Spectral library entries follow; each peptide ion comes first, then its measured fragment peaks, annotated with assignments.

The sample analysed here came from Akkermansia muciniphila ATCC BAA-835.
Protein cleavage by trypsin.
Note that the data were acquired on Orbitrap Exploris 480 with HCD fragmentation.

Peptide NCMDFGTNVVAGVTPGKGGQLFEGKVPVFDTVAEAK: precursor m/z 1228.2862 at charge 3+
1668.379 81
1667.848 57 y33 2+
1636.862 69 y15
1611.379 89
1610.337 66 y32 2+
1536.819 212 y31 2+
1526.810 51
1508.321 73 y30 2+
1490.777 52
1489.793 75 y14
1457.778 174 y29 2+
1427.766 54
1409.642 55 b14
1400.766 146 y28 2+
1360.733 134 y13
1356.729 59
1351.237 625 y27 2+
1342.736 70 y13-H2O
1308.574 66 b13
1304.133 201 b26 2+
1301.702 727 y26 2+
1299.702 55
1295.636 79 b26-NH3 2+
1293.191 58 y26-NH3 2+
1285.070 55
1266.184 502 y25 2+
1242.633 50
1237.662 95 y24 2+
1223.593 53
1222.270 96 precursor-H2O 3+
1220.595 86
1220.110 230
1219.632 124
1200.635 74
1198.644 87
1193.622 50
1188.137 550 y23 2+
1179.630 61 y23-NH3 2+
1175.635 178 y11
1156.262 87
1152.491 68 b11
1137.615 785 y22 2+
1135.472 59 b11-NH3
1128.589 55 y22-H2O 2+
1115.062 62
1112.581 56
1099.581 82
1082.459 54
1081.442 139 b10
1076.561 999 y10
1073.919 62
1064.392 108
1029.554 53
1025.219 71
1006.523 53
996.520 115 y19 2+
982.374 425 b9
966.327 77
965.344 160 b9-NH3
964.342 110
947.347 57
914.472 74
883.303 144 b8
880.441 78 y8
866.279 81 b8-NH3
865.301 74 b8-H2O
859.428 51
783.960 203
769.262 106 b7
751.251 80 b7-H2O
733.370 102 y7
668.217 65 b6
651.194 50 b6-NH3
638.361 78
634.286 53
618.344 257 y6
611.198 102 b5
583.198 64 a5
576.823 64
571.299 98
519.256 63
517.297 55 y5
464.126 327 b4
447.102 59 b4-NH3
418.228 134 y4
349.101 108 b3
347.193 68 y3
329.182 62 y3-H2O
283.177 74 internal PGK
218.149 161 y2
218.059 234 b2
190.065 72 a2
175.119 52
147.113 58 y1
136.577 140
136.555 55
136.521 245
136.505 88
129.102 123 y1-H2O
104.053 50 imm. M
Posterior probability: 0.99